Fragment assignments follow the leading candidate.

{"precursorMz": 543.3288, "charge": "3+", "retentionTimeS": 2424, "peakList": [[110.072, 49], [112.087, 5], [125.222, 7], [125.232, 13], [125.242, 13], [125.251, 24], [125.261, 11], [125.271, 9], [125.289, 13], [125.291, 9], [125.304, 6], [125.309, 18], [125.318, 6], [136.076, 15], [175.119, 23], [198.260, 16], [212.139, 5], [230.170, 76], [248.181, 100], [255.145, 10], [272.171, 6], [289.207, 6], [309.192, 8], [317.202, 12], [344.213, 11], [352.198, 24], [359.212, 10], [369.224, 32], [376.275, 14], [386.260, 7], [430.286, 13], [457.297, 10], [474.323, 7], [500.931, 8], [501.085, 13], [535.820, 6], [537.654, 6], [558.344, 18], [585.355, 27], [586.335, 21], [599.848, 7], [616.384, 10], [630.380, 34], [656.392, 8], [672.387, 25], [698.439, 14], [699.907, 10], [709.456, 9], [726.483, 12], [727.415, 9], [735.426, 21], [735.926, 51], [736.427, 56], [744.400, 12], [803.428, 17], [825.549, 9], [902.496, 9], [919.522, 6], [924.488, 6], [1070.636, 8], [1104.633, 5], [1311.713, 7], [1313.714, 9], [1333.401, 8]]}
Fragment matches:
y1 +R	175.119
y2 +P	272.171
y3 +P	369.224
y4 +K[+229.1629]	726.483
y5 +V	825.549
y7 +NM	1070.636
y7²⁺	535.820
y8²⁺ +Q	599.848
y9²⁺ +L	656.392
b1 +[+229.1629]-S	317.202
b2 +L	430.286
b3 +Q	558.344
b4 +N	672.387
b5 +M	803.428
b6 +V	902.496
b7²⁺ +K[+229.1629]	630.380
y2-NH3	255.145
y3-NH3	352.198
y4-NH3	709.456
a1	289.207
prec-NH3³⁺	537.654
imm R-NH3	112.087
cleaved tag	230.170
Shortlist: {"[+229.1629]-SLQNMVK[+229.1629]PPR": 0.99}
PTMs: a TMT 6/10/11-plex tag on the N-terminus and a TMT 6/10/11-plex tag on K7; Molecular formula: C66[13C]8H128N18[15N]2O18S; Share of listed intensity explained: 36%; Backbone bonds with an ion: 9 of 9

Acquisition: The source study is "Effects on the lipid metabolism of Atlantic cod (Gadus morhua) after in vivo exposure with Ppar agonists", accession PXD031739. This one is from Gadus morhua. Sample details: material: liver. The proteins were cleaved with trypsin. For these measurements the instrument was Q Exactive and fragmentation was done by HCD.